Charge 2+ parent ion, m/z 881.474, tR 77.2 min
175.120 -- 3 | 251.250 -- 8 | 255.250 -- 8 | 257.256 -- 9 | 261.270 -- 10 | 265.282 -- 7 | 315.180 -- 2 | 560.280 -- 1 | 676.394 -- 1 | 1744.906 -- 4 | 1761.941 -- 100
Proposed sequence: (tmtpro)-NTGVILANDANAER
How sure: uncertain, 60%
Also possible: another sequence or form - uncertain, 40%
Precursor neutral mass: 1760.933 Da
Explained peaks:
175.120	y1
560.280	y5
676.394	b4
1761.941	precursor

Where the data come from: The sample was sourced from Cricetulus griseus. Sample conditions: run type: fraction series; strain: CHO-K1 GS; material: cells; extract: tryptic peptides, high pH reversed-phase fraction; fraction: fraction 2. Peptides were generated by digestion with trypsin. The data come from timsTOF Pro.